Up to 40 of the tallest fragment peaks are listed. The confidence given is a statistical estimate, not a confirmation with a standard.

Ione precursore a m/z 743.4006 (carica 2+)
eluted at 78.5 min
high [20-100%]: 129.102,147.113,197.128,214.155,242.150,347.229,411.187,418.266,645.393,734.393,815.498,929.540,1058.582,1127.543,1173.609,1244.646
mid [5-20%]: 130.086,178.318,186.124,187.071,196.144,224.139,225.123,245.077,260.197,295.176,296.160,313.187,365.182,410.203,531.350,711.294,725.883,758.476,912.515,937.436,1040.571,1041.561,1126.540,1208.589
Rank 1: QLADENGINLASIK
Confidence: secure
Alternatives: n/a
Formula: C63H108N18O23
Calculated mass: 1484.7835 Da
Mass error: +2.1 ppm
Cleavages seen: 12 of 13
Order not shown by the fragments: Q1-L2
Marked peaks: 129.102 y1-H2O | 130.086 y1-NH3 | 147.113 y1 | 187.071 AD internal | 214.155 a2 | 224.139 b2-H2O | 225.123 b2-NH3 | 242.150 b2 | 245.077 DE internal | 260.197 y2 | 295.176 b3-H2O | 296.160 b3-NH3 | 313.187 b3 | 347.229 y3 | 410.203 b4-H2O | 411.187 b4-NH3 | 418.266 y4 | 531.350 y5 | 645.393 y6 | 711.294 b7-NH3 | 734.393 parent-H2O++ | 758.476 y7 | 815.498 y8 | 912.515 y9-NH3 | 929.540 y9 | 937.436 b9-H2O | 1040.571 y10-H2O | 1041.561 y10-NH3 | 1058.582 y10 | 1173.609 y11 | 1208.589 b12-H2O | 1244.646 y12

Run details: Conditions of this sample: organism: Homo sapiens; method: Orbitrap Fusion Lumos, trypsin digest, EThcD. The proteins had been digested by trypsin. Ion dissociation was performed by HCD.